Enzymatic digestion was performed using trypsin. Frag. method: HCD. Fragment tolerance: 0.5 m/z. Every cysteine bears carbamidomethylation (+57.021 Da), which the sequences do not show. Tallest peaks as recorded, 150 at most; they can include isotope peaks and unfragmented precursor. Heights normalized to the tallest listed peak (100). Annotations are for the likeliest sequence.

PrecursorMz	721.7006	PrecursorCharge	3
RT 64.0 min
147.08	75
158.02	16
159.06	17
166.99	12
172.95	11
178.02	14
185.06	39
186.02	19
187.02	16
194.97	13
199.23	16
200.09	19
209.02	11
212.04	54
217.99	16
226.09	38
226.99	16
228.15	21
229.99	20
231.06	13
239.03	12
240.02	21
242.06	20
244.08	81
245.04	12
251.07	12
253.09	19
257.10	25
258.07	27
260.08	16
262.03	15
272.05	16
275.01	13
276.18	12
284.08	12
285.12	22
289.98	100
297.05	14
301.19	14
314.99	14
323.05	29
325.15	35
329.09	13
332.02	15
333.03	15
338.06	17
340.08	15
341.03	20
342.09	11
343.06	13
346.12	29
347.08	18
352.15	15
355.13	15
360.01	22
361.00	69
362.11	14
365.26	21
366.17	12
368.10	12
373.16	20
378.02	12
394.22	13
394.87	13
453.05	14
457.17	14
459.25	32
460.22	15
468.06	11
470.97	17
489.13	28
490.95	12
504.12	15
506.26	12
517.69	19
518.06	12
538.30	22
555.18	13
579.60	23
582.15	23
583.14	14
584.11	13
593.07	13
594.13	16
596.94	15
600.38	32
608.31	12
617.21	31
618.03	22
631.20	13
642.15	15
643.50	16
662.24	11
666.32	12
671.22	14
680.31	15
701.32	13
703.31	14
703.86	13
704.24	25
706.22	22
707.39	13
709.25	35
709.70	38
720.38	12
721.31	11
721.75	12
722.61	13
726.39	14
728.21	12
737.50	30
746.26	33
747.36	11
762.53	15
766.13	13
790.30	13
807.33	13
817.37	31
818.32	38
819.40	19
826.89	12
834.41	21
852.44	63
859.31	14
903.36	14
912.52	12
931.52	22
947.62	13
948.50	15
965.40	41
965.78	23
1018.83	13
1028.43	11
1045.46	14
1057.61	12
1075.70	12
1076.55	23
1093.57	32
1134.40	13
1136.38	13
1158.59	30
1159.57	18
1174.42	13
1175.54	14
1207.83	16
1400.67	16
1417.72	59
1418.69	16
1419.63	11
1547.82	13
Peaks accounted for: [(147.08, "y1 +K"), (260.08, "y2 +L"), (373.16, "y3 +L"), (244.08, "y4++ +N"), (600.38, "y5 +L"), (737.50, "y6 +H"), (852.44, "y7 +D"), (965.40, "y8 +L"), (1093.57, "y9 +Q"), (1417.72, "y12 +PNI"), (709.70, "y12++"), (289.98, "b2 +(carb)-MD"), (361.00, "b3 +A"), (489.13, "b4 +Q"), (617.21, "b5 +Q"), (746.26, "b6 +E"), (834.41, "y7-H2O"), (948.50, "y8-NH3"), (272.05, "b2-H2O"), (343.06, "b3-H2O"), (728.21, "b6-H2O"), (262.03, "a2"), (362.11, "b3 isotope"), (747.36, "b6 isotope"), (1418.69, "y12 isotope")]
Best candidate: (carb)-MDAQQEPNIQLDHLNLLK 0.85 / something unlisted 0.15
Modifications: carbamylation on the N-terminus; Elemental formula: C92H151N27O31S; Theoretical neutral mass: 2162.0790 Da; Intensity explained: 29%; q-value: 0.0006; Measured neutral mass: 2162.080 Da; Residues whose order the peaks leave open: M1-D2, P7-I9